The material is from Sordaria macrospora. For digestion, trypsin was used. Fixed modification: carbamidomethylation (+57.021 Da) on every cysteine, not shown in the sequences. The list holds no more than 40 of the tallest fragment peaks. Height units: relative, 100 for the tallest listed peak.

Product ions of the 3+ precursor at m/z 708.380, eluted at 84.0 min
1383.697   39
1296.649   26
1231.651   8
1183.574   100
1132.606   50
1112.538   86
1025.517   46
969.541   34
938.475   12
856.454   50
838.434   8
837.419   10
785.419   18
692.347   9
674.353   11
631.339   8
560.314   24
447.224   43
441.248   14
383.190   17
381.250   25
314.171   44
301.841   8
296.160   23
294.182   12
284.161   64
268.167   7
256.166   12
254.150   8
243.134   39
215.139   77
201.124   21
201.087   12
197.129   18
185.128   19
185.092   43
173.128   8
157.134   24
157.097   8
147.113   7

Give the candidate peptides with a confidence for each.
ELAIEALSLASSTYNYLHK
Estimated probability: 90%

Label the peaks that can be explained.
y1 147.113, LA-28 internal 157.134, LS-28 internal 173.128, LA internal 185.128, EA internal 201.087, LS internal 201.124, a2 215.139, b2 243.134, b3-18 296.160, b3 314.171, y4 560.314, y5 674.353, y12(2+) 692.347, y6 837.419, y7 938.475, y8 1025.517, y9 1112.538, y10 1183.574, y11 1296.649, y12 1383.697

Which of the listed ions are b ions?
b2 and b3.

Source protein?
MGS207 protein (SMACR_00451, A0A8S8ZTJ9), residues 180 to 198.

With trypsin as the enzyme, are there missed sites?
It has none.

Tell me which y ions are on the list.
y1, y4, y5, y6, y7, y8, y9, y10, y11 and y12.